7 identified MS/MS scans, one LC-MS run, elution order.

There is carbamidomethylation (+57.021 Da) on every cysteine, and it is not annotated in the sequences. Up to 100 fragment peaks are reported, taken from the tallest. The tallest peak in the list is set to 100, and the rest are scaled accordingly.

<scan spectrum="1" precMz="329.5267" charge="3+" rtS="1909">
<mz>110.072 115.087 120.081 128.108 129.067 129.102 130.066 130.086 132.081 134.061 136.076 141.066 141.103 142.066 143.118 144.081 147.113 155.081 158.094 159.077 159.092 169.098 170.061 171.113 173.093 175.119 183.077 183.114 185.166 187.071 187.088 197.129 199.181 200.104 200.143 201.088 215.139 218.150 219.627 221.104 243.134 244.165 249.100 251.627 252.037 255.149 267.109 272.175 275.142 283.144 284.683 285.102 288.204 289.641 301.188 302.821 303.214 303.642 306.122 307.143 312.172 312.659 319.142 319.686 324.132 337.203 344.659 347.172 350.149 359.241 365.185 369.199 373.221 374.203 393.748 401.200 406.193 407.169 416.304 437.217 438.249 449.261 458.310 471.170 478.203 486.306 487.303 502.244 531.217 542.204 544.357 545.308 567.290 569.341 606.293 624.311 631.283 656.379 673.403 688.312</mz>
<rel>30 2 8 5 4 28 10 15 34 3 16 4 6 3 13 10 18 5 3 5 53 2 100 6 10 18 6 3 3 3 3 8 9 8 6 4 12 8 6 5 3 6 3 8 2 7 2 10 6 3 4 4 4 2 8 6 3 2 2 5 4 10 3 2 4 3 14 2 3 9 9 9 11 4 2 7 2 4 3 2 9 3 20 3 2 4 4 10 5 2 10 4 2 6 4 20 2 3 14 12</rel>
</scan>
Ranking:
#1 AEIEQLRK 0.90
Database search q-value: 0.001
Peak assignments: 129.102 [y1-18], 130.086 [y1-17], 147.113 [y1], 173.093 [a2], 183.077 [b2-18], 200.143 [y3-17^2], 201.088 [b2], 303.214 [y2], 337.203 [y5^2], 393.748 [y6^2], 416.304 [y3], 449.261 [y7-18^2], 544.357 [y4], 656.379 [y5-17], 673.403 [y5]

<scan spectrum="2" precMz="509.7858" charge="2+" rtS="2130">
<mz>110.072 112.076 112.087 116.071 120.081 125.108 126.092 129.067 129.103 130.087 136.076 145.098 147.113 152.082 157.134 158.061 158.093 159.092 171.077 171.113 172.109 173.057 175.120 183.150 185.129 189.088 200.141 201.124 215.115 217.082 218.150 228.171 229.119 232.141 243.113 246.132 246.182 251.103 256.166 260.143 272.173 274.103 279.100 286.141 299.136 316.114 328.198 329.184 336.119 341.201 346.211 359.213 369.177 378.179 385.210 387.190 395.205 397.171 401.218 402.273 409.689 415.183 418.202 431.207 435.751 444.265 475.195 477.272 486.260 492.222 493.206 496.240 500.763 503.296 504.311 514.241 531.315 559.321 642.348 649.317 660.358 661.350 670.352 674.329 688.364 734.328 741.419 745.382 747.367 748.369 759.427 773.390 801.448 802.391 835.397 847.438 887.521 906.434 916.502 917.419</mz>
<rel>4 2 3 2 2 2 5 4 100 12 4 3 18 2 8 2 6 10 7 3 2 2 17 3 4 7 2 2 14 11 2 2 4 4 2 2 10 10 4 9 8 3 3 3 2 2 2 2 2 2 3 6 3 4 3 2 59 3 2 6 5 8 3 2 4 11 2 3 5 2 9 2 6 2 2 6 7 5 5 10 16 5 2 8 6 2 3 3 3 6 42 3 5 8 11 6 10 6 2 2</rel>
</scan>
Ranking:
#1 MKVEEGVVK 0.99
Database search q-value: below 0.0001
Peak assignments: 129.103 [y1-18], 130.087 [y1-17], 147.113 [y1], 228.171 [y2-18], 246.182 [y2], 256.166 [int(GVV)], 260.143 [b2], 286.141 [int(EGV)], 316.114 [int(EEG)], 341.201 [b3-18], 359.213 [b3], 385.210 [int(EGVV)], 402.273 [y4], 415.183 [int(VEEG)], 435.751 [y8-17^2], 444.265 [y8^2], 486.260 [int(KVEE)], 531.315 [y5], 642.348 [y6-18], 660.358 [y6], 741.419 [y7-18], 759.427 [y7], 773.390 [b7], 887.521 [y8]

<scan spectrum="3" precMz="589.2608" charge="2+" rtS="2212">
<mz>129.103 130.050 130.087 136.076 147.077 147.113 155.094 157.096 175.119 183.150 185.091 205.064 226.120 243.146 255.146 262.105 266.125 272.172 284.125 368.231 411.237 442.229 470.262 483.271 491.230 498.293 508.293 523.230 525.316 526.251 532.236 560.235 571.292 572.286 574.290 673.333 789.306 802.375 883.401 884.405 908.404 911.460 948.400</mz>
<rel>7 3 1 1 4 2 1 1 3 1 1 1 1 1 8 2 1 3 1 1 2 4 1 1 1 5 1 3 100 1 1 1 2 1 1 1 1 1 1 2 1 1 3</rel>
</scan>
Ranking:
#1 KNPADFENDQ 0.90
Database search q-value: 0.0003
Peak assignments: 130.050 [y1-17], 147.077 [y1], 226.120 [b2-17], 243.146 [b2], 262.105 [y2], 411.237 [b4], 673.333 [b6], 802.375 [b7]

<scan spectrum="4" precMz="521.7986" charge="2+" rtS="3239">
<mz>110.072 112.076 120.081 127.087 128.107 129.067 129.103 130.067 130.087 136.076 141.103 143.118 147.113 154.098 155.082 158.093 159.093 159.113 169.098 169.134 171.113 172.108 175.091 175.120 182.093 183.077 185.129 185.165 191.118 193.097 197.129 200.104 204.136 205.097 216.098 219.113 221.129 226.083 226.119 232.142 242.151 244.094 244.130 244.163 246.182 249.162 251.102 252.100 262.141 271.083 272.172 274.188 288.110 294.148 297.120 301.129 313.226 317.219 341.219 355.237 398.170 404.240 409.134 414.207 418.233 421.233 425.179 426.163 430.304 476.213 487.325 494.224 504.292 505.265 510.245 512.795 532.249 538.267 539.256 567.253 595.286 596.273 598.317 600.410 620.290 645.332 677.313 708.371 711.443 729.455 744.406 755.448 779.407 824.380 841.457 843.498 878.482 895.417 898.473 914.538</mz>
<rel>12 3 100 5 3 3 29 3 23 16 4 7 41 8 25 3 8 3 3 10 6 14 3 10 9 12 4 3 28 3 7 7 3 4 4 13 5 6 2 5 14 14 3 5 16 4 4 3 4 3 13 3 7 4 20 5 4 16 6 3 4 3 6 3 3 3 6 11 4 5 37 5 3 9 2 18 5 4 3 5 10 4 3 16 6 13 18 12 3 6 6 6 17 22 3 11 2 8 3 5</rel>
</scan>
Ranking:
#1 QANEIGLAVK 0.99
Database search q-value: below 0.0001
Peak assignments: 129.103 [y1-18], 130.087 [y1-17], 147.113 [y1], 172.108 [a2], 182.093 [b2-18], 183.077 [b2-17], 200.104 [b2], 242.151 [int(GLA)], 246.182 [y2], 297.120 [b3-17], 317.219 [y3], 341.219 [int(GLAV)], 355.237 [int(IGLA)], 425.179 [b4-18], 426.163 [b4-17], 430.304 [y4], 487.325 [y5], 512.795 [precursor-18^2], 538.267 [b5-18], 595.286 [b6-18], 596.273 [b6-17], 600.410 [y6], 708.371 [b7-18], 711.443 [y7-18], 729.455 [y7], 779.407 [b8-18], 843.498 [y8], 878.482 [b9-18], 914.538 [y9]

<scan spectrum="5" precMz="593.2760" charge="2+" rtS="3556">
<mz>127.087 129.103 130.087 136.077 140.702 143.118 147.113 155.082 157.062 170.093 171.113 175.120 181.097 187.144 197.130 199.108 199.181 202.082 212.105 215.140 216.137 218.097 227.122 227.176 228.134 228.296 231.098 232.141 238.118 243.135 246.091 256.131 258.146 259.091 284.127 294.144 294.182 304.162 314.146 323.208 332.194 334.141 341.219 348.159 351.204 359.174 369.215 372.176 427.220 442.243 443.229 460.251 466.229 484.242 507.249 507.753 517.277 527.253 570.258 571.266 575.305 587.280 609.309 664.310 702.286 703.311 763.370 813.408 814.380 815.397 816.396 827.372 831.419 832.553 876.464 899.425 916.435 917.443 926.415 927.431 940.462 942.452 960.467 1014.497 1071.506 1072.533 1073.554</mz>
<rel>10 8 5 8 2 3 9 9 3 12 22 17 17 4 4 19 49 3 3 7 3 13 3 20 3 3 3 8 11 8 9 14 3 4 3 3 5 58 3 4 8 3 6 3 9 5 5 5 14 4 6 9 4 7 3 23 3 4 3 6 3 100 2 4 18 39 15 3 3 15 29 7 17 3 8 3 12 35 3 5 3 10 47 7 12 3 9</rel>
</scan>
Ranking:
#1 NMIYM[Oxidation]VADGR 0.90
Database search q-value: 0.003
Peak assignments: 136.077 [Y immonium], 175.120 [y1], 218.097 [a2], 232.141 [y2], 246.091 [b2], 359.174 [b3], 517.277 [y5], 527.253 [y9-18^2], 664.310 [y6], 827.372 [y7], 876.464 [y8-64], 940.462 [y8], 1071.506 [y9]
Probably co-isolated: LLEELEQGQK/2 at m/z 593.82, with 147.113 [y1], 227.176 [b2], 332.194 [y3], 460.251 [y4], 831.419 [y7], 960.467 [y8], 1073.554 [y9]

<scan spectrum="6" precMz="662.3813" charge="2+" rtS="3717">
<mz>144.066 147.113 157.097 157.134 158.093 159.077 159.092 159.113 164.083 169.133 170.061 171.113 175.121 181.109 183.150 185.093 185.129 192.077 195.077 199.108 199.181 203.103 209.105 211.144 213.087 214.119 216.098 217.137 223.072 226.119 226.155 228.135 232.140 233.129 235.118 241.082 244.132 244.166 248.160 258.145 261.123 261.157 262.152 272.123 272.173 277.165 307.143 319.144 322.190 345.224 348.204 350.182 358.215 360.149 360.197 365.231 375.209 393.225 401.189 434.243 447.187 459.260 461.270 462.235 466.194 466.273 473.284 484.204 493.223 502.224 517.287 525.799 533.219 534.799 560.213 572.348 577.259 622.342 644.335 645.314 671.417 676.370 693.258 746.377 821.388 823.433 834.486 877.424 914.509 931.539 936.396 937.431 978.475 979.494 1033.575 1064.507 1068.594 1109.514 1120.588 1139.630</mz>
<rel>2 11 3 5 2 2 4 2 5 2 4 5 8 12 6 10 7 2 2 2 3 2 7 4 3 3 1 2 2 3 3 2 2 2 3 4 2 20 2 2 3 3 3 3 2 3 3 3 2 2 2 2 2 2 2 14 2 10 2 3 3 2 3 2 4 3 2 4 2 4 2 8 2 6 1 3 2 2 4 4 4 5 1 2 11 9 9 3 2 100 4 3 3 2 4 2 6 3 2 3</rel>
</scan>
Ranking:
#1 ALAHPYVVQLGR 0.99
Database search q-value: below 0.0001
Peak assignments: 157.134 [a2], 158.093 [y1-17], 175.121 [y1], 185.129 [b2], 232.140 [y2], 322.190 [int(LAH)], 345.224 [y3], 365.231 [a4], 375.209 [b4-18], 393.225 [b4], 459.260 [int(PYVV)], 466.273 [y8^2], 473.284 [y4], 534.799 [y9^2], 572.348 [y5], 671.417 [y6], 834.486 [y7], 914.509 [y8-17], 931.539 [y8], 1068.594 [y9], 1139.630 [y10]

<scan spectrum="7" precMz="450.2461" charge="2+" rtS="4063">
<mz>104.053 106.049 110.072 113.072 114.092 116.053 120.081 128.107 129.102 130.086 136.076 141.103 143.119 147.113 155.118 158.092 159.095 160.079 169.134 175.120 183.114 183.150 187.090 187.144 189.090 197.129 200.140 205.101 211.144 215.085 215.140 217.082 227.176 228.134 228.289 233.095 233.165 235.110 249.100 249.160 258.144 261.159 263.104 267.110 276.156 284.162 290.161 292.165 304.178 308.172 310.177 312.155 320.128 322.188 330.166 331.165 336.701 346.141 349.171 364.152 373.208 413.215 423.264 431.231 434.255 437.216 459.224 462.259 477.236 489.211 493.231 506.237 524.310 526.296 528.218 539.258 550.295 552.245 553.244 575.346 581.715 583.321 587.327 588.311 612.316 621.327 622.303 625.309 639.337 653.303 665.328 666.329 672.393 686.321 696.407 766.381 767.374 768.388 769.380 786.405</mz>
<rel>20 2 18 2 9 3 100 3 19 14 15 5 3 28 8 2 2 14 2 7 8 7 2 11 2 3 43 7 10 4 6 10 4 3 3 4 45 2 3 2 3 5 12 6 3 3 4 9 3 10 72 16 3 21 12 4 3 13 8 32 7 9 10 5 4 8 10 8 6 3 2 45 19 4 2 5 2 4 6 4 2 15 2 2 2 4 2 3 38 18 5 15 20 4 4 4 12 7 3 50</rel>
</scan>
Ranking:
#1 IFDTIYK 0.99
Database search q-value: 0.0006
Peak assignments: 120.081 [F immonium], 129.102 [y1-18], 130.086 [y1-17], 136.076 [Y immonium], 147.113 [y1], 233.165 [a2], 261.159 [b2], 292.165 [y2-18], 310.177 [y2], 312.155 [int(DTI-18)], 330.166 [int(DTI)], 346.141 [int(FDT-18)], 364.152 [int(FDT)], 423.264 [y3], 459.224 [b4-18], 477.236 [b4], 493.231 [int(DTIY)], 524.310 [y4], 621.327 [y5-18], 639.337 [y5], 768.388 [y6-18], 769.380 [y6-17], 786.405 [y6]
Probably co-isolated: RFSDFLGLHEK/3 at m/z 450.24, with 276.156 [y2], 304.178 [b2], 413.215 [y3], 506.237 [b4], 526.296 [y4], 583.321 [y5], 653.303 [b5], 696.407 [y6]

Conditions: The sample comes from Bombyx mori. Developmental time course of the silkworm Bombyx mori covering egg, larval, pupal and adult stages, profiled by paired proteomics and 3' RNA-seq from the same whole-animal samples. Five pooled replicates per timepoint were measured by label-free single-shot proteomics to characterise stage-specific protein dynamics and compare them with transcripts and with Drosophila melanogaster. Sample details: material: whole animal; time: pupa, day 3 post-pupation; stage: pupa. The protein sample was treated with trypsin for digestion. Instrument used: Orbitrap Exploris 480. Fragmentation used: HCD.